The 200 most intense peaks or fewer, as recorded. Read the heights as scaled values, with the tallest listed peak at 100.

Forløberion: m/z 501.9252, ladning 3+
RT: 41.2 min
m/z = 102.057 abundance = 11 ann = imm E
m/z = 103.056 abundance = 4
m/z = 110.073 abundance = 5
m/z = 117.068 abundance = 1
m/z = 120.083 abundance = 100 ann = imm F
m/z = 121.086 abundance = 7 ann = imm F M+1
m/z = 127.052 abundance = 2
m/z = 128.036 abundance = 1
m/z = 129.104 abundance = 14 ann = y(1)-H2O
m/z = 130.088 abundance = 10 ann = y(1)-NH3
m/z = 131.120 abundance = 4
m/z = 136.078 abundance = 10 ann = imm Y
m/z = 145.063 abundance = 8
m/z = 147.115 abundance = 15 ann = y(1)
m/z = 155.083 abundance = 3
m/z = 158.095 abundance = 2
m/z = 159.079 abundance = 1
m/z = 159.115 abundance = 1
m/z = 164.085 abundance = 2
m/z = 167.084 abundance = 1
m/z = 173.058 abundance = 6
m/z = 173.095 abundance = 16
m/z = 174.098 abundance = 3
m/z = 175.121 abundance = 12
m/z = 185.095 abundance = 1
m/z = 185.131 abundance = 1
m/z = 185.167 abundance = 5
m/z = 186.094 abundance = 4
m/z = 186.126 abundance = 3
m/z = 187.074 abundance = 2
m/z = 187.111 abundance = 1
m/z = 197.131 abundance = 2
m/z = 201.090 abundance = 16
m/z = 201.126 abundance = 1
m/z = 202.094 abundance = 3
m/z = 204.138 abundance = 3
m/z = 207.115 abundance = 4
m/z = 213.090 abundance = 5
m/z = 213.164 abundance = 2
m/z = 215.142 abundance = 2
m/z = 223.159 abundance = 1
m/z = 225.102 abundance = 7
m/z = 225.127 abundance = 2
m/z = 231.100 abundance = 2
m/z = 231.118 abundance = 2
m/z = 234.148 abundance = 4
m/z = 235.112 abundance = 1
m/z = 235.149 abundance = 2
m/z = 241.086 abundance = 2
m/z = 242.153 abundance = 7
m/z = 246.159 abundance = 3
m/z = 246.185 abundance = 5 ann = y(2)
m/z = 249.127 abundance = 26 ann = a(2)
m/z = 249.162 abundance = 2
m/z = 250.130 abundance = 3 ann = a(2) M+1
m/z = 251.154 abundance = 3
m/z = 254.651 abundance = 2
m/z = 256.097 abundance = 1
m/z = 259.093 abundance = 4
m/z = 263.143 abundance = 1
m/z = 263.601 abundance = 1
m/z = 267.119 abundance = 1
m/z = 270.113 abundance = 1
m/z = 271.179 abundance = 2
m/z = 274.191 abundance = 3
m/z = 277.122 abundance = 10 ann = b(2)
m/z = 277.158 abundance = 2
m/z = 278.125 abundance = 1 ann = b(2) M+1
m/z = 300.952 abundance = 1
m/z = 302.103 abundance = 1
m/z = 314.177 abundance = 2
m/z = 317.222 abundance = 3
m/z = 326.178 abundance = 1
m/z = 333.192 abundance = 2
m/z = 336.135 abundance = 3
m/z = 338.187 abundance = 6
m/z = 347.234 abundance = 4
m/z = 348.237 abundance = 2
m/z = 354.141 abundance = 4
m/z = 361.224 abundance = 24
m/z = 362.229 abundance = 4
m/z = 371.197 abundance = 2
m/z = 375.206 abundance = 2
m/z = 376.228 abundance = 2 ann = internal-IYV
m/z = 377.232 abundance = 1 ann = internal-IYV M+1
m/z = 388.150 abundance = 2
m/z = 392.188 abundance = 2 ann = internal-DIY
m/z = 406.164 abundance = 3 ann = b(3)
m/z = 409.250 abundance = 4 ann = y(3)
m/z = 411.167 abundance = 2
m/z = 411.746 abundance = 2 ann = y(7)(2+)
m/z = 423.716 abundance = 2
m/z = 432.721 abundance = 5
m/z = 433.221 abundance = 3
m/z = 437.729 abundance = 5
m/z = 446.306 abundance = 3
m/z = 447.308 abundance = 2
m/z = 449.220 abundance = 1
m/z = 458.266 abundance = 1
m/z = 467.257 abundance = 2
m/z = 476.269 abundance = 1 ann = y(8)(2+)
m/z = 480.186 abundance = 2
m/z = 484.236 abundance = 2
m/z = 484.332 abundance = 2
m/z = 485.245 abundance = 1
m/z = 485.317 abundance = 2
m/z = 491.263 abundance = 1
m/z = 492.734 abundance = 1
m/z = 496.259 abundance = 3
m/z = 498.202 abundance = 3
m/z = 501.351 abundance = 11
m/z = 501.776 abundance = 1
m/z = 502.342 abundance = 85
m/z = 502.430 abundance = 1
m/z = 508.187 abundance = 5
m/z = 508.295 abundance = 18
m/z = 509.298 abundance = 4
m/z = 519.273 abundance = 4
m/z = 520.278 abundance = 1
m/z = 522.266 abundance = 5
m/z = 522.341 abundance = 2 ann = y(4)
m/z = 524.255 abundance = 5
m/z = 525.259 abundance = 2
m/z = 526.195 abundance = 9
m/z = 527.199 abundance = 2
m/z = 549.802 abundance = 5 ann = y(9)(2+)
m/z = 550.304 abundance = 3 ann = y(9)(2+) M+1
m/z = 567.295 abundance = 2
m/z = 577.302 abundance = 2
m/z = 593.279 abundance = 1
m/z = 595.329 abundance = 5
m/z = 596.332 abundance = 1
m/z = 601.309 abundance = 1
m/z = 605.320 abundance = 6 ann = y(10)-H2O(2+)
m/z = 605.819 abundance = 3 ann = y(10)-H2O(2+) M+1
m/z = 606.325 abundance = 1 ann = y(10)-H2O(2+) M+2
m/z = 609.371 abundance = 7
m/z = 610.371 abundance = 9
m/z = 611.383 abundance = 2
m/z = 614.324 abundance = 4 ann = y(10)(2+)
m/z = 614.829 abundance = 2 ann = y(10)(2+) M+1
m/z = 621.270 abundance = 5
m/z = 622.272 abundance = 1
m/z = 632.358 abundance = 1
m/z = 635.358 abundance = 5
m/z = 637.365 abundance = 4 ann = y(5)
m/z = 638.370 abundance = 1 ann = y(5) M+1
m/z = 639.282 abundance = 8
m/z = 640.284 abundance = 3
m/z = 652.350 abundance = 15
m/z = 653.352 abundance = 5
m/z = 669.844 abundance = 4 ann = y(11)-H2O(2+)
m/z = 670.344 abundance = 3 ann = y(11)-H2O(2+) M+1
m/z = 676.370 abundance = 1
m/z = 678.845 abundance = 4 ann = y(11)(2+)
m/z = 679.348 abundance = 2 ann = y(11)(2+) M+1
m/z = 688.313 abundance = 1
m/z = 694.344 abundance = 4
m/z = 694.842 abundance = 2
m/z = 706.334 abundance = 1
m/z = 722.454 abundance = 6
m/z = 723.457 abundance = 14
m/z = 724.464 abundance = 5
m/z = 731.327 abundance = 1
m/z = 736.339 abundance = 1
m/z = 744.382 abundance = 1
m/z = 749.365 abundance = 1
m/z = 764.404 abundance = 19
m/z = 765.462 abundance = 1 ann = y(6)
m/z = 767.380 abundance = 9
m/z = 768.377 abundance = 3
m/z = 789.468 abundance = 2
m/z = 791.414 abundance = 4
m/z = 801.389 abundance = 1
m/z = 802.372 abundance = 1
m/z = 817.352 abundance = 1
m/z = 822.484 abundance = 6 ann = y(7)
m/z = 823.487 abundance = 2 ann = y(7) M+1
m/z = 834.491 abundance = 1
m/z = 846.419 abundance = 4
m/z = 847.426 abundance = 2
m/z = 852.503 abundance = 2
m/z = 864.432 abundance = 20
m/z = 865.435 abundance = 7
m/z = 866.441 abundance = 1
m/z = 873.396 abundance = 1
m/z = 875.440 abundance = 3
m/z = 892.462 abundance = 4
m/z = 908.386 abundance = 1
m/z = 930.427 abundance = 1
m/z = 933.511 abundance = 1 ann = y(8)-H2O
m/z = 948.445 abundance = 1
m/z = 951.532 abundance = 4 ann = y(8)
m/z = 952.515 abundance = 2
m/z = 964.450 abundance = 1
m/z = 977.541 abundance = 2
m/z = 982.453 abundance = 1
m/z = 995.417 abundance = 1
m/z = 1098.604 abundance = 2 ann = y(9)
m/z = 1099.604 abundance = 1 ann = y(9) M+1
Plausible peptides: {"FEEFEGKDIYVK": "near certain"}
Modified residues: none; Monoisotopic mass: 1502.7293 Da; Precursor mass error: +16.2 ppm; Matched intensity: 31%; Bond coverage: 11 of 11; Observed mass: 1502.754 Da

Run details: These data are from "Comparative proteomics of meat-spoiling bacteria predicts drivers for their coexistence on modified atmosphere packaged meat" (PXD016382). Sample details: material: bacterial cells; medium: meat simulation medium; time: exponential growth phase. Protease: trypsin. Acquisition: HCD on Q Exactive HF-X.